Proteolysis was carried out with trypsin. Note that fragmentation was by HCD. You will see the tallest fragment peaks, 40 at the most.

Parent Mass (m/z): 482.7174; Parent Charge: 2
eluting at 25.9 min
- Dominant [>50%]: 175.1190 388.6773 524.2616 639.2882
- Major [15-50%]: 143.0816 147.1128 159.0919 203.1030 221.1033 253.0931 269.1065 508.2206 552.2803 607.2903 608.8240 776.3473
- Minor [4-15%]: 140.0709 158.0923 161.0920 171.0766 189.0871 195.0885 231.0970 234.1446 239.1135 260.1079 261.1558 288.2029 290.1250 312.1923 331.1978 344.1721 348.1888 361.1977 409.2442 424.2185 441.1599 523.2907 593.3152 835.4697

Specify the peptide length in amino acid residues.
7 residues in total.

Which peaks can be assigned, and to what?
y(1) +R = 175.1190; y(2) +W = 361.1977; y(3) +Y = 524.2616; y(4) +D = 639.2882; y(5) +H = 776.3473; y(5)²⁺ = 388.6773; b(2) +ST = 189.0871; y(1)-NH3 = 158.0923; y(2)-NH3 = 344.1721; b(2)-H2O = 171.0766; a(2) = 161.0920; int TH-H2O = 221.1033; int TH = 239.1135; int HD = 253.0931; Imm-W = 159.0919

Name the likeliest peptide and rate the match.
STHDYWR (confidence 99%)

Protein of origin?
inorganic diphosphatase (PPA1, L7MRR5), residues 243 to 249; it is shared, with other genes numbering 1.

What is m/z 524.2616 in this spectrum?
You are looking at y(3) at m/z 524.2616, which corresponds to the last 3 residues (YWR), charge 1+.

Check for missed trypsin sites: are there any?
There are none.

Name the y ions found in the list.
y1, y2, y3, y4 and y5.